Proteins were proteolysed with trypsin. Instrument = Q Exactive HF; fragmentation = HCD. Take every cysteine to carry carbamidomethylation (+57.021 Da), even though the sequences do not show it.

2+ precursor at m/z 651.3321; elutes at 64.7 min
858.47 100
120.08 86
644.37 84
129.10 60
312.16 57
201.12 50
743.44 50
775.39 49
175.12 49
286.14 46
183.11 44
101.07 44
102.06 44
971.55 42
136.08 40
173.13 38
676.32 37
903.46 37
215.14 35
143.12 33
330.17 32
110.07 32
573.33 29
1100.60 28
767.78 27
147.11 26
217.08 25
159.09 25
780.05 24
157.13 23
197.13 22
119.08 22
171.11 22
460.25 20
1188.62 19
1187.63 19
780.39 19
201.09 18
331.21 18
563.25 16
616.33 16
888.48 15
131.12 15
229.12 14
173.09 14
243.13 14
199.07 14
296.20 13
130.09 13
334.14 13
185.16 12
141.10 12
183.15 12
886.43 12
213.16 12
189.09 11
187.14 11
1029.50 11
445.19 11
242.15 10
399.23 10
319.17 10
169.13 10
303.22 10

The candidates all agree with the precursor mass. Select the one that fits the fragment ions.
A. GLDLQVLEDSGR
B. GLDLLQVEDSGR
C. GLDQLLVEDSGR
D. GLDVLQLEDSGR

(A)
The b and y ions that match come to 9 for A, 7 for B, 7 for C and 6 for D.

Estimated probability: 90%
Labelled peaks: 175.12 y1 +R; 319.17 y3 +SG; 563.25 y5 +ED; 676.32 y6 +L; 775.39 y7 +V; 903.46 y8 +Q; 171.11 b2 +GL; 286.14 b3 +D; 399.23 b4 +L; 886.43 y8-NH3; 143.12 a2; 101.07 immonium Q; 102.06 immonium E